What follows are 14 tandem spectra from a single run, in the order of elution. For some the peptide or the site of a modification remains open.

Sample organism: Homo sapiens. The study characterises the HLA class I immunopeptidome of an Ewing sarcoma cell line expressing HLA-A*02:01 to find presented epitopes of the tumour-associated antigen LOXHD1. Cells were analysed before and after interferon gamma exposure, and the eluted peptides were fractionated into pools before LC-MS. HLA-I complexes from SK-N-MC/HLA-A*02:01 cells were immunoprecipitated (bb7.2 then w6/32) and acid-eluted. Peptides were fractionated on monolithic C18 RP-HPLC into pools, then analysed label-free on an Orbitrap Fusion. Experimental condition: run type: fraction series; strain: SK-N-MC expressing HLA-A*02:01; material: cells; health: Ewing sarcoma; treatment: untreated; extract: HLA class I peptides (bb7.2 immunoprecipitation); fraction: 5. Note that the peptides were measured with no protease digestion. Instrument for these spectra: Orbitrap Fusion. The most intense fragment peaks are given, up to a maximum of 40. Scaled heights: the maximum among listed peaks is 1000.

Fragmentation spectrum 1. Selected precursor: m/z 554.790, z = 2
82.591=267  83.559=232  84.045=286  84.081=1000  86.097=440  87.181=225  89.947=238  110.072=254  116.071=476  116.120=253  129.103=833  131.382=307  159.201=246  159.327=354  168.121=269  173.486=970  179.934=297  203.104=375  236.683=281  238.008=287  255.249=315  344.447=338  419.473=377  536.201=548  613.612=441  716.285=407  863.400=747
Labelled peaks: none
Best hit: unassigned

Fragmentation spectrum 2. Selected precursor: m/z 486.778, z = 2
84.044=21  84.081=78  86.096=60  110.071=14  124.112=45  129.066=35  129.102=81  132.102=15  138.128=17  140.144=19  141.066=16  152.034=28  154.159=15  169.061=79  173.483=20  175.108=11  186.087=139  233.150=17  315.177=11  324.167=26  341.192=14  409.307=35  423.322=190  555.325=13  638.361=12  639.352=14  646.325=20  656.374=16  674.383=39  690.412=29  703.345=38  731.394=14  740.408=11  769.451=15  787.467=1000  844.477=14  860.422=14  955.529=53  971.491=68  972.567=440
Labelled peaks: 132.102: y1 +L; 233.150: y2 +T; 690.412: y6; 787.467: y7 +P; 186.087: b2 +GQ; 639.352: b6; 740.408: b7 +T; 769.451: y7-H2O; 169.061: b2-NH3; 341.192: int(PSR); 555.325: int(PSRIT); 656.374: int(PSRITT); 84.044: imm. Q-NH3; 86.096: imm. L/I
Best hit: GQPSRITTL (confidence 90%)

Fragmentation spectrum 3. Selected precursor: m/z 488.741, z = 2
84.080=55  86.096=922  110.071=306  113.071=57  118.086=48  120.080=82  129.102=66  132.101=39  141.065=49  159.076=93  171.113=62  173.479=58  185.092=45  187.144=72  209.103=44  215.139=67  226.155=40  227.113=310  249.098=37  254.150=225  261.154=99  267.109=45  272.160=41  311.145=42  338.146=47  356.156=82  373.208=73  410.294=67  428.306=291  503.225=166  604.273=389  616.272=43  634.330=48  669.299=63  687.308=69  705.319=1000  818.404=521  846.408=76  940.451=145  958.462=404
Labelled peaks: 227.113: y2 +HA; 356.156: y3 +E; 503.225: y4 +F; 604.273: y5 +T; 705.319: y6 +T; 818.404: y7 +I; 159.076: b2 +GT; 272.160: b3 +I; 373.208: b4 +T; 209.103: y2-H2O; 338.146: y3-H2O; 687.308: y6-H2O; 141.065: b2-H2O; 254.150: b3-H2O; 187.144: int(TI-CO); 215.139: int(TI); 249.098: int(EH-H2O); 267.109: int(EH); 86.096: imm. L/I; 110.071: imm. H; 120.080: imm. F
Best hit: GTITTFEHA (confidence 98%)

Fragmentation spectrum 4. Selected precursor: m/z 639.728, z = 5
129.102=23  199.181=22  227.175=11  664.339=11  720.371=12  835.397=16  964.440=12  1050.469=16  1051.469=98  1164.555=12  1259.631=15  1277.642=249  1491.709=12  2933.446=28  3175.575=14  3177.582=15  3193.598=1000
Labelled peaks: none
Best hit: unknown

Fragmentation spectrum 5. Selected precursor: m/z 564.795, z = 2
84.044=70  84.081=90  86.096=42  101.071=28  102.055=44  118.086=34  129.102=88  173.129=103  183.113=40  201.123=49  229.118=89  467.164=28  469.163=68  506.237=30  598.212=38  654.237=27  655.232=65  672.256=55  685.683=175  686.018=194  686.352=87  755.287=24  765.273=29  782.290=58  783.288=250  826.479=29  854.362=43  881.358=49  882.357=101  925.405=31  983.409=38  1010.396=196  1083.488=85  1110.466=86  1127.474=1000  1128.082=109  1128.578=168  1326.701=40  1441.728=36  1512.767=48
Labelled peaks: none
Best hit: no peptide assigned

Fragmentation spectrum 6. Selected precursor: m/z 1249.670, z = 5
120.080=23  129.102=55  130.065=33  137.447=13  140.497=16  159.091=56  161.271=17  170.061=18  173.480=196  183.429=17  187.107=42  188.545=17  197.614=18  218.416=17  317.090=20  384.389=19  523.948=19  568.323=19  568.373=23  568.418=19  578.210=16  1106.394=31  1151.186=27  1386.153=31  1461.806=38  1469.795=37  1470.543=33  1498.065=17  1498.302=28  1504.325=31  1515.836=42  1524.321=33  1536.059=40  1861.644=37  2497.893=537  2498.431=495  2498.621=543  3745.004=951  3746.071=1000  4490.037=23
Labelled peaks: none
Best hit: not identified

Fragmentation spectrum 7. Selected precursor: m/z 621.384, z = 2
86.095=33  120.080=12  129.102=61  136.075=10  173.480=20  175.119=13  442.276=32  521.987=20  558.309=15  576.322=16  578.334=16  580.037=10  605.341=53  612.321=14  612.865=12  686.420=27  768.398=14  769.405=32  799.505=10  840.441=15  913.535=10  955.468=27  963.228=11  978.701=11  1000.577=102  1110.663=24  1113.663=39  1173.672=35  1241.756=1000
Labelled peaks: 686.420: y6; 799.505: y7 +I; 1000.577: y9 +SN; 1113.663: y10 +L; 1110.663: b10; 612.865: prec-NH3++; 1241.756: prec; 86.095: imm. L/I
Best hit: KLSNIADRVIL (confidence 99%)

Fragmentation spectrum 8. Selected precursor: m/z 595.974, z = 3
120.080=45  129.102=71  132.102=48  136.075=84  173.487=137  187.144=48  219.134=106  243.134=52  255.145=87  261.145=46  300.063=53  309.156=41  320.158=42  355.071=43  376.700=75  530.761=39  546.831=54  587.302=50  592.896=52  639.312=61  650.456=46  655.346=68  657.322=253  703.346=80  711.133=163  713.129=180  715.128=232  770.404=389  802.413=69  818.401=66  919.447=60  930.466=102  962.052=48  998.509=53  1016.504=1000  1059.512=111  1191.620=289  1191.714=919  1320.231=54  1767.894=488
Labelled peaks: none
Best hit: no confident match

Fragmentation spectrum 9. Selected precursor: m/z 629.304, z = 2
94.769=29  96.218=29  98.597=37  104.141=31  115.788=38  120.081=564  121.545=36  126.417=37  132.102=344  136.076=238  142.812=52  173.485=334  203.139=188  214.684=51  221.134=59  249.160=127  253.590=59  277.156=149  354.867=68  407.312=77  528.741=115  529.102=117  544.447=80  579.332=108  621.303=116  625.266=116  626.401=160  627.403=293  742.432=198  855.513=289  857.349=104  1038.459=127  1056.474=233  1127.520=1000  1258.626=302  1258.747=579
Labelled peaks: none
Best hit: not identified

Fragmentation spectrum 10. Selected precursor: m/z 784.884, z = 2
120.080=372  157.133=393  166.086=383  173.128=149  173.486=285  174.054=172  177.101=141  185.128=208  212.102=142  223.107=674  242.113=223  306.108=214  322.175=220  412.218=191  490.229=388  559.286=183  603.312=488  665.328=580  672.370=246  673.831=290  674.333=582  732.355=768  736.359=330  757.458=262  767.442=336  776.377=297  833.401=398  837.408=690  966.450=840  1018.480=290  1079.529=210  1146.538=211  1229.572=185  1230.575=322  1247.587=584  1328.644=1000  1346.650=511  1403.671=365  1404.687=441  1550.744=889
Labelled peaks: none
Best hit: no peptide assigned

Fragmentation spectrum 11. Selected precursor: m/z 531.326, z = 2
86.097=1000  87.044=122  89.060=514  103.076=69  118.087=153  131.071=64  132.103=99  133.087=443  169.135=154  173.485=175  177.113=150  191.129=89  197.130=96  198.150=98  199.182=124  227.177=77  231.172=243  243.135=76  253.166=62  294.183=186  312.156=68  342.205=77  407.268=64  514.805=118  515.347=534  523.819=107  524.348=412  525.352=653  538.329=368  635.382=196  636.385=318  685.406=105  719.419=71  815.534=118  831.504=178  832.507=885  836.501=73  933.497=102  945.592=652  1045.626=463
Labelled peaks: none
Best hit: not identified

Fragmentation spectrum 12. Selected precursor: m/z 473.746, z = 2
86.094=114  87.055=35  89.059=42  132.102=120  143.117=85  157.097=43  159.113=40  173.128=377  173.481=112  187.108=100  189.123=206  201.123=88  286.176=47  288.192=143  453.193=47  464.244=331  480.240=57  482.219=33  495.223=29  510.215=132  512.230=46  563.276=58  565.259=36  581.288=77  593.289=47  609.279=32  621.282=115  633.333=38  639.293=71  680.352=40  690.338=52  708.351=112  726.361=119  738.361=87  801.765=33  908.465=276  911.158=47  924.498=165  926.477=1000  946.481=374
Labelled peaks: none
Best hit: not identified

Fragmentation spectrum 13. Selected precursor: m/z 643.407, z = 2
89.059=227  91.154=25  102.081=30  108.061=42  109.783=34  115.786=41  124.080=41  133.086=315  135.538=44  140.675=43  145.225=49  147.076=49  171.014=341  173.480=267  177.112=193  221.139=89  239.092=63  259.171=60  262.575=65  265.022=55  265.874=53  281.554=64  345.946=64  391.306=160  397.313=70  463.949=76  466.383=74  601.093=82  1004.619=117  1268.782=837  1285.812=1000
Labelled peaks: none
Best hit: no reliable match

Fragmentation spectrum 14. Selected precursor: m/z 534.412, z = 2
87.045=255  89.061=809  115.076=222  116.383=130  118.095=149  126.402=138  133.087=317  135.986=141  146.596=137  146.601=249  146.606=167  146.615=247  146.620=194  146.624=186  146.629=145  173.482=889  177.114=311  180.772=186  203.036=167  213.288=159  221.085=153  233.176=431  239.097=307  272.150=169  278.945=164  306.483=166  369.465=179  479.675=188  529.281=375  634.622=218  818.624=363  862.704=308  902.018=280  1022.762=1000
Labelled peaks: none
Best hit: unknown